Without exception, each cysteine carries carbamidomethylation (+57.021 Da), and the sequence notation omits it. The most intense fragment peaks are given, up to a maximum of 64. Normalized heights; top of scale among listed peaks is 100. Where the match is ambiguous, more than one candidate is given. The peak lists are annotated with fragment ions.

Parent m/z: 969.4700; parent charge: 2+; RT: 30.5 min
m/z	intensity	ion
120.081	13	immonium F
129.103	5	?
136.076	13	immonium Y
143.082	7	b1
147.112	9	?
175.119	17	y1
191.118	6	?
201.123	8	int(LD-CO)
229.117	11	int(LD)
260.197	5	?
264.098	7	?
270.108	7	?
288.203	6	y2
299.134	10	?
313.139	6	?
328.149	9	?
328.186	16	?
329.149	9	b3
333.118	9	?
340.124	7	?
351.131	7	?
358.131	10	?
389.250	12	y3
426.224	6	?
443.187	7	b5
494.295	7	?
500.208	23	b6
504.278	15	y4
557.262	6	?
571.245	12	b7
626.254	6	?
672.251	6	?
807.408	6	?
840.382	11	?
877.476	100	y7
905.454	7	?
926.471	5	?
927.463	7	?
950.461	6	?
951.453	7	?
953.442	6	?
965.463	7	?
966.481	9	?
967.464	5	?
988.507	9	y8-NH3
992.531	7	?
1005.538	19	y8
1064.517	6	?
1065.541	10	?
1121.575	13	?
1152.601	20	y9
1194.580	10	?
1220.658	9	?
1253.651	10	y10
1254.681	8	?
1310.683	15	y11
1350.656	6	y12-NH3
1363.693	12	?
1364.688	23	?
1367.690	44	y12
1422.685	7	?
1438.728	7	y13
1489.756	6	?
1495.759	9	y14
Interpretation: [Carbamyl]-VADGGGAGGTFQPYLDTLR 99%
PTMs: carbamylation on the N-terminus
Monoisotopic mass: 1936.9279 Da
Precursor error: -1.3 ppm
Matched intensity: 54%
Source protein: Signal recognition particle receptor subunit beta (SRPRB, Q9Y5M8)
Position in protein: 9-27
Protein's organism: Homo sapiens
Measured neutral mass: 1936.925 Da

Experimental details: The sample material stems from Homo sapiens. Sample details: run type: fraction series; strain: HEK293; material: cells; fraction: 03. Peptides were generated by digestion with trypsin. Peptide fragmentation: HCD.